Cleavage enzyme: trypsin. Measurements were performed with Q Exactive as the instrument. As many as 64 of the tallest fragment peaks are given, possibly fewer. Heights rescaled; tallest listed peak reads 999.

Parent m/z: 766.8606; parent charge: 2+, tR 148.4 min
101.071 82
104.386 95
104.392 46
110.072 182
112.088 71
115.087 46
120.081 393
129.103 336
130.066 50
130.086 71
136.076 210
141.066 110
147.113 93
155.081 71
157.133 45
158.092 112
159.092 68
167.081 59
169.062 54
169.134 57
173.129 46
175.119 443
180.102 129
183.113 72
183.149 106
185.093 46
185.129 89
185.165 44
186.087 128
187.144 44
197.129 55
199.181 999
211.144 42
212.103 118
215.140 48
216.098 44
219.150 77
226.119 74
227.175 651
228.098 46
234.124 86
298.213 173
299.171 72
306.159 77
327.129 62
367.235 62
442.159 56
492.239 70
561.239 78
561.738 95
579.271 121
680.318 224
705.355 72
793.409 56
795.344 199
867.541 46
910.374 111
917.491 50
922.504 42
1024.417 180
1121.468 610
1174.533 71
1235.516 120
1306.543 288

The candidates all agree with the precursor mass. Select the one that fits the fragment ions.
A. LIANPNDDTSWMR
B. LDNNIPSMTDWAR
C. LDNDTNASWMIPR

A, namely LIANPNDDTSWMR. Matched b and y ions by option: 14 for A, 1 for B and 1 for C.

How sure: very high
Annotation:
y1	175.119
y2	306.159
y3	492.239
y4	579.271
y5	680.318
y6	795.344
y7	910.374
y8	1024.417
y9	1121.468
y9 2+	561.239
y10	1235.516
y11	1306.543
b2	227.175
b3	298.213
y1-NH3	158.092
a2	199.181
IA-CO internal	157.133
IA internal	185.129
AN internal	186.087
NP internal	212.103
IAN internal	299.171
PND internal	327.129
PNDD internal	442.159
immonium R-NH3	112.088
immonium W	159.092
y9 2+ iso1	561.738